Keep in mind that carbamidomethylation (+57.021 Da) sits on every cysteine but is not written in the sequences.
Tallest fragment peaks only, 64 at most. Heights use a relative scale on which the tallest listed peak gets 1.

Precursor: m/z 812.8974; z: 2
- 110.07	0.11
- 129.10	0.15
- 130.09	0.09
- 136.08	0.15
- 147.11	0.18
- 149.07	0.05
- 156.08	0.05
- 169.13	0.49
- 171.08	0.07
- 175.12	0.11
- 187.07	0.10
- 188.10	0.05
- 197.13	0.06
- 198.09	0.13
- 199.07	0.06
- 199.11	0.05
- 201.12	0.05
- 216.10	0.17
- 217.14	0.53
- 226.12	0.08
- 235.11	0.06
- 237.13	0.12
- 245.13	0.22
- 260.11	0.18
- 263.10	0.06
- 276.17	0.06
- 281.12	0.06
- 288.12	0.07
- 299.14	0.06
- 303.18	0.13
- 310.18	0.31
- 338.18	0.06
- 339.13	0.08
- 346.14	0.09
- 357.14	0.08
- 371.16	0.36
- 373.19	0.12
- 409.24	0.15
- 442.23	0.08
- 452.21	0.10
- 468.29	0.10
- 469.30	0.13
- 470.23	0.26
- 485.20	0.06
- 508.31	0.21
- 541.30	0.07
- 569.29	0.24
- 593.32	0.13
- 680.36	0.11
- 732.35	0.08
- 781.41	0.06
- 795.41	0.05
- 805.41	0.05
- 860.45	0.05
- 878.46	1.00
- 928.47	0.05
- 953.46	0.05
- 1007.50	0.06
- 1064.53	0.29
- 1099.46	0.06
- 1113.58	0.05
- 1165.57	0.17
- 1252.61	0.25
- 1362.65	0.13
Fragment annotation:
147.11 y1
310.18 y2
409.24 y3
508.31 y4
680.36 y6
781.41 y7
878.46 y8
1007.50 y9
1064.53 y10
1165.57 y11
1252.61 y12
245.13 b2
373.19 b3
129.10 y1-H2O
130.09 y1-NH3
860.45 y8-H2O
1362.65 y13-H2O
217.14 a2
187.07 internal GE
188.10 internal QS-CO
198.09 internal QS-H2O
199.11 internal PT
216.10 internal QS
260.11 internal MQ
288.12 internal TGE
371.16 internal PTGD
470.23 internal PTGDV
569.29 internal PTGDVV
136.08 imm Y
Plausible peptides:
#1 LMQSTGEPTGDVVYK (prob. 0.99)
Elemental formula: C70H113N17O25S
Calculated monoisotopic mass: 1623.7814 Da
Cleavages seen: 12 of 14
Precursor neutral mass: 1623.780 Da
Stretches of unproven order: L1-M2, G10-D11

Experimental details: The study covers Spodoptera frugiperda and Trichoplusia ni. The protease here was trypsin. Processing: isotope clusters collapsed and converted to charge 1; other peaks left as measured.